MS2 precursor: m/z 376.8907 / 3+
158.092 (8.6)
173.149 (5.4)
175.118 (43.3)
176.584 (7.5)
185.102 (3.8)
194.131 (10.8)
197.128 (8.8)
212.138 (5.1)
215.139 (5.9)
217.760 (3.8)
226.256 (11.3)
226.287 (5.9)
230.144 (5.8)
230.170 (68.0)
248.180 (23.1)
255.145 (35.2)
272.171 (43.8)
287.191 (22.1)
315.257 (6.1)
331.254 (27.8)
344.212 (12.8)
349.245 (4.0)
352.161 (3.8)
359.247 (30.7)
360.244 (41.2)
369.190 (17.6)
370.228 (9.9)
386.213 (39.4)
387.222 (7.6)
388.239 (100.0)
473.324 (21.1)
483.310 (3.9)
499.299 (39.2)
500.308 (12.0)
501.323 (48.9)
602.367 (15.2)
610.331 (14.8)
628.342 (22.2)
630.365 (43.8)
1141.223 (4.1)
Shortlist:
1. (tmt)-GTIEINPR: confident
Modified residues: a TMT 6/10/11-plex tag on the N-terminus; Formula: C46[13C]4H86N13[15N]O15; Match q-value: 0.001; Protein: Quinone oxidoreductase (CRYZ, Q08257); Location: 250-257; Species: Homo sapiens; Observed mass: 1127.650 Da; Residues whose order the peaks leave open: none
Annotation:
y1 175.118
y2 272.171
y3 386.213
y4 499.299
y5 628.342
b1 287.191
b2 388.239
b3 501.323
b4 630.365
y1-NH3 158.092
y2-NH3 255.145
y3-NH3 369.190
y5-H2O 610.331
b2-H2O 370.228
b3-H2O 483.310
a2 360.244
a3 473.324
a4 602.367
TI-H2O internal 197.128
TI internal 215.139
intact tag 230.170

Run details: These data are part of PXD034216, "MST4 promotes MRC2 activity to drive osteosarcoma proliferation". The origin of the sample is Homo sapiens. The sample: strain: SaOS-2; material: osteosarcoma cells; tmt mix: MST4 overexpression and empty vector control, three replicates each. The proteins underwent trypsin digestion. Acquisition details: instrument Orbitrap Fusion, fragmentation HCD.